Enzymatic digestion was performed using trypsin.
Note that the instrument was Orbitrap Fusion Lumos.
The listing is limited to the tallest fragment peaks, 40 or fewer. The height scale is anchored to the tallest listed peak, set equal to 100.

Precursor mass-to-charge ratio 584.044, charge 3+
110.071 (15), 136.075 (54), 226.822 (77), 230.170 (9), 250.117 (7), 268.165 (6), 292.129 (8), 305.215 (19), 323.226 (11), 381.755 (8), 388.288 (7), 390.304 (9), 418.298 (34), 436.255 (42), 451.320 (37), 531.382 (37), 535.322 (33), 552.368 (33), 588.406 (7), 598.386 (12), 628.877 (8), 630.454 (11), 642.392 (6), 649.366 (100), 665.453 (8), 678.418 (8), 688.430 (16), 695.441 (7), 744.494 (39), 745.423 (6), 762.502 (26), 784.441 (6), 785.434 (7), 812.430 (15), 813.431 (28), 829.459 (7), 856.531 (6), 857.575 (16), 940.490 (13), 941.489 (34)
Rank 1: [TMTpro]-IIVGGIMPITK[TMTpro]
ID confidence: 99%
Next best: none
Calculated mass: 1749.1083 Da | Explained intensity: 33% | Bonds covered: 9 of 10
Peaks accounted for:
744.494	b5+
531.382	b2+
451.320	y1+
418.298	b1+
552.368	y2+
762.502	y4+
305.215	whole tag
857.575	b6+
630.454	b3+
390.304	a1+
381.755	y4++
665.453	y3+